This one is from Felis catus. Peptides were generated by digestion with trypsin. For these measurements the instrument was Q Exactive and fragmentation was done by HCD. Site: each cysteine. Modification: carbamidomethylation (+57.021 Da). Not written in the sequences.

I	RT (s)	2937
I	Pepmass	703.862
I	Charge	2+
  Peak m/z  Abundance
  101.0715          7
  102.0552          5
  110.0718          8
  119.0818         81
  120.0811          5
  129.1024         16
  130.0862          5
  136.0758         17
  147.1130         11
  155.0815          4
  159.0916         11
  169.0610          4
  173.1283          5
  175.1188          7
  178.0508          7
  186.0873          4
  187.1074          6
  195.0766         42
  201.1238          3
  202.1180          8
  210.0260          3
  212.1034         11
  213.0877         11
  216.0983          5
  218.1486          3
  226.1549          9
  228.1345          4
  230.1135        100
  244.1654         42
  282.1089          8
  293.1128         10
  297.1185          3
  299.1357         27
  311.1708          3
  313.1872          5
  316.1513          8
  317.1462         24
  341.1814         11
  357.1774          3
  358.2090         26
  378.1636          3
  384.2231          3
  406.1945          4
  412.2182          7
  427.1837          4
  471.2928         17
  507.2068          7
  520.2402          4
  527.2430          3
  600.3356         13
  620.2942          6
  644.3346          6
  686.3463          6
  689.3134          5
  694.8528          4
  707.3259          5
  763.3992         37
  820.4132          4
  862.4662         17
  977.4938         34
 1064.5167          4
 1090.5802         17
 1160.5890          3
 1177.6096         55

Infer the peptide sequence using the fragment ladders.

A neutral mass of 1405.709 Da follows from the precursor at m/z 703.862 with charge 2+.

y series, C-terminal residue first, counted from water plus a proton (19.018):
y1 147.1130: +128.0952 = K
y2 244.1654: +97.0524 = P
y3 358.2090: +114.0436 = N
y4 471.2928: +113.0838 = L/I
y5 600.3356: +129.0428 = E
y6 763.3992: +163.0636 = Y
y7 862.4662: +99.0670 = V
y8 977.4938: +115.0276 = D
y9 1090.5802: +113.0864 = L/I
y10 1177.6096: +87.0294 = S
From the end of the y ladder to the whole peptide (MH+): 229.11 = a gap, perhaps Q + T

b ladder, read from the N-terminal end, beginning with a proton (1.007):
b2 230.1135: +229.1062 = a gap, perhaps Q + T
b3 317.1462: +87.0327 = S

Sequence with mass gaps: (229.1062 Da)SLDVYELNPK. L stands for leucine or isoleucine, which have the same mass.

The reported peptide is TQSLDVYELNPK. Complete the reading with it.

TQ accounts for the 229.1062 gap (calc. 229.106).
The peptide's calculated mass is 1405.709 Da.

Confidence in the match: very high, 99%
Peaks accounted for: 101.0715 = imm Q, 102.0552 = imm E, 129.1024 = y1-H2O, 130.0862 = y1-NH3, 136.0758 = imm Y, 147.1130 = y1, 173.1283 = int. SL-CO, 201.1238 = int. SL, 202.1180 = a2, 212.1034 = b2-H2O, 213.0877 = b2-NH3, 216.0983 = int. QS, 226.1549 = y2-H2O, 228.1345 = int. LN, 230.1135 = b2, 244.1654 = y2, 293.1128 = int. YE, 299.1357 = b3-H2O, 316.1513 = int. SLD, 317.1462 = b3, 341.1814 = y3-NH3, 357.1774 = int. ELN, 358.2090 = y3, 378.1636 = int. DVY, 406.1945 = int. YEL, 412.2182 = b4-H2O, 471.2928 = y4, 507.2068 = int. DVYE, 520.2402 = int. YELN, 527.2430 = b5-H2O, 600.3356 = y5, 694.8528 = parent-H2O^2, 763.3992 = y6, 862.4662 = y7, 977.4938 = y8, 1090.5802 = y9, 1160.5890 = y10-NH3, 1177.6096 = y10